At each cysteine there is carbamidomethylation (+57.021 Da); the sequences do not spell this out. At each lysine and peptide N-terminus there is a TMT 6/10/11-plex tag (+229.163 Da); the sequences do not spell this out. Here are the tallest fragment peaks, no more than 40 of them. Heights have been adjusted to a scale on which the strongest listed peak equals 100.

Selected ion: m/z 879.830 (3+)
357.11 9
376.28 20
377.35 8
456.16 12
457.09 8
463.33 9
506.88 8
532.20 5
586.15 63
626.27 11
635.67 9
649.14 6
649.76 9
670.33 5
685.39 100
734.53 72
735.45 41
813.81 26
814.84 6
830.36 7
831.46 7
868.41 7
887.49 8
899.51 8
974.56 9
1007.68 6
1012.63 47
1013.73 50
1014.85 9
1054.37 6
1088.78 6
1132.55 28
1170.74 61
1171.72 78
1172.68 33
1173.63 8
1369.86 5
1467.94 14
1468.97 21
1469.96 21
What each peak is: 376.28 -> y1+ | 463.33 -> y2+ | 830.36 -> y5+ | 887.49 -> y6+ | 974.56 -> y7+ | 1170.74 -> y9+ | 586.15 -> y9++ | 635.67 -> y10++ | 813.81 -> y14++ | 670.33 -> b4+ | 899.51 -> b6+ | 1012.63 -> b7+ | 506.88 -> b7++ | 649.76 -> b10++ | 685.39 -> b11++ | 1467.94 -> b12+ | 734.53 -> b12++ | 626.27 -> y3+ or y10-H2O++
First choice: LDVLTQIPMGAVPVSGGFYSK - 99%
Mods: only the fixed ones
Calculated mass: 2636.4653 Da
Matched intensity: 56%
Taxon: Paratrimastix pyriformis
Measured neutral mass: 2636.468 Da

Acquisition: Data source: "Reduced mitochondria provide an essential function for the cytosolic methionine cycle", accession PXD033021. Organism: Paratrimastix pyriformis. Sample details: material: cells; tmt channels: differential centrifugation subcellular fractions (LOPIT). The proteins underwent trypsin digestion. Instrument and fragmentation method: Orbitrap Fusion, CID. Fragment tolerance: 0.5 m/z.